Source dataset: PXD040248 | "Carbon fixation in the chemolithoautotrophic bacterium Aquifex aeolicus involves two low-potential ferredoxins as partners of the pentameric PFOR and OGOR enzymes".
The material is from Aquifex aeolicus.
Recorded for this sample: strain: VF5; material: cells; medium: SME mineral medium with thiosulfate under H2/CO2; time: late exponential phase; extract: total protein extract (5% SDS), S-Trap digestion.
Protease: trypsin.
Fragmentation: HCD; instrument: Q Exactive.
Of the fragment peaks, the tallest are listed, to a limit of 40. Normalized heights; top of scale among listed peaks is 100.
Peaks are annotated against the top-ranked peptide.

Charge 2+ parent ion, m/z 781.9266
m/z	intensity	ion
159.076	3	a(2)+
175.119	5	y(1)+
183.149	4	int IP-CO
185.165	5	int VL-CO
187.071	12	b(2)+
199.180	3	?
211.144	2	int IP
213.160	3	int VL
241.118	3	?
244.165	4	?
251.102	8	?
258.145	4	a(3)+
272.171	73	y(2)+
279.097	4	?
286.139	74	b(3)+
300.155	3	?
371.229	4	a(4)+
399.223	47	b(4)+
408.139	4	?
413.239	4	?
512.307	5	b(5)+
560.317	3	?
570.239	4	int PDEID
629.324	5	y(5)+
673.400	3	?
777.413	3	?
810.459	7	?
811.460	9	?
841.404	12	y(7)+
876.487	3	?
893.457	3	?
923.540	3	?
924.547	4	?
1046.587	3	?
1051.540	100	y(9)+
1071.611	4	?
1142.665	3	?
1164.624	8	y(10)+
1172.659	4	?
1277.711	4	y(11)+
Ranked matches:
1. DAVLIPIPDEIDPR (confident, 99%)
Modifications: none
Formula: C70H115N17O23
Calculated mass: 1561.8352 Da
Precursor error: +2.2 ppm
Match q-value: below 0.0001
Residues whose order the peaks leave open: D1-A2, P6-I7, P8-D9, E10-D12
Another precursor seems to contribute: GAMETFIHLALNSR, charge 2, m/z 780.40; its peaks: y(5)+ 560.32, y(6)+ 673.40, y(7)+ 810.46, y(8)+ 923.54